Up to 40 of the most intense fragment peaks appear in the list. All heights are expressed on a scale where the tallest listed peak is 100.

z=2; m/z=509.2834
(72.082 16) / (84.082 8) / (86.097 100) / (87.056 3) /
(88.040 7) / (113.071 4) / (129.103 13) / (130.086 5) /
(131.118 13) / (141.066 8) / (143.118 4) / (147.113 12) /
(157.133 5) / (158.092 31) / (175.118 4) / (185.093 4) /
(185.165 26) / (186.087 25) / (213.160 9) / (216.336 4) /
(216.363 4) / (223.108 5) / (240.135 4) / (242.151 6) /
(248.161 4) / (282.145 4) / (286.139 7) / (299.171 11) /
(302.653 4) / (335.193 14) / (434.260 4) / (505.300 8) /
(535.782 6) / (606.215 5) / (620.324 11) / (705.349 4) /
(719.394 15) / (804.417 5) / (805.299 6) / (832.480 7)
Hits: {"NAIVDAVSTK": 0.99}
Mods: none | Chemical formula: C43H76N12O16 | Calculated monoisotopic mass: 1016.5502 Da | Share of listed intensity explained: 78% | Backbone bonds with an ion: 8 of 9 | Protein: Isocitrate dehydrogenase NAD (EmuJ_000537000, A0A068Y0S5) | Residues: 359-368 | Residues the ladder does not order: N1-A2
Assignments:
V immonium 72.082
K-NH3 immonium 84.082
L/I immonium 86.097
a1 87.056
D immonium 88.040
y1-H2O 129.103
y1-NH3 130.086
y1 147.113
a2 158.092
internal IV-CO 185.165
b2 186.087
internal IV 213.160
y2 248.161
b3-NH3 282.145
internal VDA 286.139
b3 299.171
y3 335.193
y4 434.260
y5 505.300
y6 620.324
y7 719.394
y8 832.480

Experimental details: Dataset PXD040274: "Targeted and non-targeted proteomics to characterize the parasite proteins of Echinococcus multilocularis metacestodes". The sample was obtained from Echinococcus multilocularis. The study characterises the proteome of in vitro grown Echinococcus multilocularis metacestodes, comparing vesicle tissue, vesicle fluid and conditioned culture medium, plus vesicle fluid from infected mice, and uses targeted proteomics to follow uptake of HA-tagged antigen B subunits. Vesicle tissue lysed in 8 M urea, reduced, alkylated, short SDS-PAGE, lane cut into five slices, in-gel trypsin digestion; nanoLC C18 40-min gradient on Q Exactive, data-dependent top-10 label-free acquisition. Proteins were cut into peptides with trypsin. The technique used to fragment the peptides was HCD.